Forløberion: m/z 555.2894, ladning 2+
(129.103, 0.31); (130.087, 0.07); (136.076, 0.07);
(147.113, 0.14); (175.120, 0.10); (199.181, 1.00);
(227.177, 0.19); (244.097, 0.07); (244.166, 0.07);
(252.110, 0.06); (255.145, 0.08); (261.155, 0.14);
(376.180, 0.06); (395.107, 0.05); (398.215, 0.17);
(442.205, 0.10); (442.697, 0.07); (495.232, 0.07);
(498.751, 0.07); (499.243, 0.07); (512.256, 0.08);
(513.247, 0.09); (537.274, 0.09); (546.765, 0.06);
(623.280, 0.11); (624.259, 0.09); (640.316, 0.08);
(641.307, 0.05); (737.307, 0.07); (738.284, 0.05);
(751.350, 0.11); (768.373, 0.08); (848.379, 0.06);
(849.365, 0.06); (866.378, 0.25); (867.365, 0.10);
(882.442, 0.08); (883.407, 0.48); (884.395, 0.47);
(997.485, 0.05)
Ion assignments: y1+ 147.113; y2+ 261.155; y3+ 398.215; y4+ 512.256; y5+ 640.316; y6+ 768.373; y7+ 883.407; y7++ 442.205; y8++ 498.751; b2+ 227.177; y1-H2O+ 129.103; y1-NH3+ 130.087; y4-NH3+ 495.232; y5-NH3+ 623.280; y6-NH3+ 751.350; y6-NH3++ 376.180; y7-NH3+ 866.378; a2+ 199.181; int(NH) 252.110
Best candidate: LIDQQNHNK (99%)
Modifications: none
Calculated mass: 1108.5625 Da
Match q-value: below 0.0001
Order not shown by the fragments: none

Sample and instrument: The sample was prepared from Bombyx mori. The sample: material: whole animal; time: pupa, day 3 post-pupation; stage: pupa. Proteolytic enzyme: trypsin. For these measurements the instrument was Orbitrap Exploris 480 and fragmentation was done by HCD.